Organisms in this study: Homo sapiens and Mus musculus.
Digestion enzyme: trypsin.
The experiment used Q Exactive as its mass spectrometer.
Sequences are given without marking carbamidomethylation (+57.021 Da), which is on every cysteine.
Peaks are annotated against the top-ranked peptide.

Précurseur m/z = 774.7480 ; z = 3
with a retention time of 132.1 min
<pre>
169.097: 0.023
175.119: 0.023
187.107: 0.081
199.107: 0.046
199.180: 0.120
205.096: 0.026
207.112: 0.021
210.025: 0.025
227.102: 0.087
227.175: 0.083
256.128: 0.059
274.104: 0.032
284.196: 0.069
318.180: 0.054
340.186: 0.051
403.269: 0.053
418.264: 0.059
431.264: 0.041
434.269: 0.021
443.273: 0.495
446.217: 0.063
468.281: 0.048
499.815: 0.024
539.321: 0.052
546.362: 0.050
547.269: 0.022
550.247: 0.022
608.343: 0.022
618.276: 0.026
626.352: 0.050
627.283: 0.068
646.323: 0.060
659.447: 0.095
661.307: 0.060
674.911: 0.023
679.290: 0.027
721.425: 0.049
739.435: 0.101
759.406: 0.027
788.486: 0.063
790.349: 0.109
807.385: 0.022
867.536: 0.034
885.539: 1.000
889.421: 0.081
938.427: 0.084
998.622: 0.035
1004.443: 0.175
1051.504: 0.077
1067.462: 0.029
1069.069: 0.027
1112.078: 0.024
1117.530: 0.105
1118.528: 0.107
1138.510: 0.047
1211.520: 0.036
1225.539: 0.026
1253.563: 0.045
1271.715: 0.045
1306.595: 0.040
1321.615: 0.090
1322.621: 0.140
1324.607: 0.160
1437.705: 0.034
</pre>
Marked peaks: y4 (418.264), y5 +K (546.362), y6 +L (659.447), y7 +E (788.486), y8 +P (885.539), y8²⁺ (443.273), y9 +I (998.622), y9²⁺ (499.815), y12 +SDA (1271.715), y20²⁺ (1112.078), b2 +VS (187.107), b5 +SFE (550.247), b6 +E (679.290), b7 +K (807.385), b8 +M (938.427), b9 +I (1051.504), b11 +SD (1253.563), b11²⁺ (627.283), b12 +A (1324.607), b13 +I (1437.705), y8-H2O (867.536), y8-H2O²⁺ (434.269), b2-H2O (169.097), b3-H2O (256.128), b11-H2O²⁺ (618.276), b12-H2O (1306.595), internal PE-CO (199.107), internal PE (227.102), internal SDA (274.104), internal IPE (340.186), internal PELK (468.281), internal PELKA (539.321), internal PELKAS (626.352)
Suggested sequence: VSSFEEKMISDAIPELKASIK (very high)
Chemical formula: C103H172N24O34S
Theoretical neutral mass: 2321.2188 Da
Error: +1.4 ppm
Intensity explained: 62%
Species: Homo sapiens
Observed mass: 2321.222 Da
Order not shown by the fragments: S3-E5, S10-D11, A18-K21